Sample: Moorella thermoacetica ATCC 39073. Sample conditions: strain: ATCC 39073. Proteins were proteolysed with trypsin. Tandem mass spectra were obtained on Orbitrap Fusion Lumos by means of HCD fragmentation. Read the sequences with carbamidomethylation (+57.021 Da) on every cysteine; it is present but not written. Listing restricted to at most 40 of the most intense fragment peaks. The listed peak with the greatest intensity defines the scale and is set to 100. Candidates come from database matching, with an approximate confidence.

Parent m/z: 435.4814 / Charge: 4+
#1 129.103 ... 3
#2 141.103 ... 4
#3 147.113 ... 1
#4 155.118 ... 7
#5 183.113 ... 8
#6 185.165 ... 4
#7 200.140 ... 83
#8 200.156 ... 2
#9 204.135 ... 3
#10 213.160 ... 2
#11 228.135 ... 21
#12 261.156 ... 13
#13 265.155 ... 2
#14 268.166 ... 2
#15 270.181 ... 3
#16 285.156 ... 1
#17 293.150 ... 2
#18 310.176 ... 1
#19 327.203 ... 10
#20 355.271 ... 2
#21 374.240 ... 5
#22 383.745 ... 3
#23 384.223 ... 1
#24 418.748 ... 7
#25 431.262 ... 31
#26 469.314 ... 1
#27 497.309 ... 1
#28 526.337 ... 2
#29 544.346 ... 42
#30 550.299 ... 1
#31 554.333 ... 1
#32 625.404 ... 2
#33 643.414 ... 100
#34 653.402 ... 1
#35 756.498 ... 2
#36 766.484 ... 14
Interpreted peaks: y(4) 550.299
Top hit: DGKPFVHAHVTFLDR, 0.60
Measured neutral mass: 1737.896 Da
Probably mixed in: NIVIGLGGK (2+), giving y(1) 147.113; y(2) 204.135; b(2) 228.135; y(3) 261.156; b(3) 327.203; y(4) 374.240; y(5) 431.262; b(5) 497.309; y(6) 544.346; y(7) 643.414; y(8) 756.498